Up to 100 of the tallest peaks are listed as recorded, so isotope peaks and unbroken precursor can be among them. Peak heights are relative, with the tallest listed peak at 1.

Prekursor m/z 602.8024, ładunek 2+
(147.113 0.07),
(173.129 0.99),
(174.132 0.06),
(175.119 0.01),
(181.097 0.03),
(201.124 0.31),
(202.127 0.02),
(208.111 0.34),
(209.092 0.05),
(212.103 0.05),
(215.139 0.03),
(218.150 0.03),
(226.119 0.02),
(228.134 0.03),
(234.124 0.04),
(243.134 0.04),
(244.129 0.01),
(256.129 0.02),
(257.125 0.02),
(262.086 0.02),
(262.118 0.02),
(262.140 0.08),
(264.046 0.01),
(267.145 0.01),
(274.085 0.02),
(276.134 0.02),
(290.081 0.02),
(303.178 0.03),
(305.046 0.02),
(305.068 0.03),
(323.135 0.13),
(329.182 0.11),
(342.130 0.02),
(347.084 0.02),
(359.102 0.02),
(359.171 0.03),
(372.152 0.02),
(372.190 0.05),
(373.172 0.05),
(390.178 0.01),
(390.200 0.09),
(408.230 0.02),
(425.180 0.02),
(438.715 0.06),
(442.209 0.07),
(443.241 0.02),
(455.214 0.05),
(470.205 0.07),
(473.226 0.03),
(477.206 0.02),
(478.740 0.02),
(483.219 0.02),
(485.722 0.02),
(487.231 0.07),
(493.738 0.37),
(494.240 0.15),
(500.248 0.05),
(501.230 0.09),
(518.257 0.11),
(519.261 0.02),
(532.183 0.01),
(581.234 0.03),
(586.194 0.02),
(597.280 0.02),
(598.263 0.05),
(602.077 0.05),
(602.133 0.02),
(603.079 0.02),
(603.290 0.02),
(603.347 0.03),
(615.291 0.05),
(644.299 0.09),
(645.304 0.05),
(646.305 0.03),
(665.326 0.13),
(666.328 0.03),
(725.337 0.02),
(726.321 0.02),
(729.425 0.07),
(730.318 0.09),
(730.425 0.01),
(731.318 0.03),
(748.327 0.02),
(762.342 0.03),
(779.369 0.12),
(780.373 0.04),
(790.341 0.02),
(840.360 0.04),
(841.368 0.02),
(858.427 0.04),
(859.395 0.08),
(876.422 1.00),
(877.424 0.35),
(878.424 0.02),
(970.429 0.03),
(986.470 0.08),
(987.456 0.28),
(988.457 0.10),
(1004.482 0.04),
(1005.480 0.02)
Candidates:
1) TVQPNFQQDK, 99%
Modifications: none
Error: +1.5 ppm
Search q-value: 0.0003
Protein match: Prostaglandin-H2 D-isomerase (Ptgds, O09114)
Peptide ends: one end was not made by the enzyme
Fragment ions: y1 147.113, a2 173.129, a2 isotope 174.132, b2 201.124, b2 isotope 202.127, int. PN 212.103, int. QP 226.119, int. VQ 228.134, int. NF-CO 234.124, y2-H2O 244.129, int. QQ 257.125, int. NF 262.118, y2 262.140, int. FQ 276.134, b3 329.182, int. PNF 359.171, int. QQD 372.152, y3-H2O 372.190, y3-NH3 373.172, int. NFQ 390.178, y3 390.200, y7^2+ 438.715, int. QPNF 487.231, y8-H2O^2+ 493.738, y8-H2O^2+ isotope 494.240, y4-H2O 500.248, y4-NH3 501.230, y4 518.257, y4 isotope 519.261, int. PNFQQ 615.291, y5 665.326, y5 isotope 666.328, int. PNFQQD 730.318, int. PNFQQD isotope 731.318, y6-NH3 762.342, y6 779.369, y6 isotope 780.373, y7-NH3 859.395, y7 876.422, y7 isotope 877.424, y7 2nd isotope 878.424, y8-H2O 986.470, y8-NH3 987.456, y8-NH3 isotope 988.457, y8 1004.482, y8 isotope 1005.480

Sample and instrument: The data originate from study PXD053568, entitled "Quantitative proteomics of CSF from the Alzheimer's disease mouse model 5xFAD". The specimen is from Mus musculus. The sample: material: cerebrospinal fluid. The sample was digested using trypsin. Precursors were fragmented using HCD; instrument: Q Exactive HF.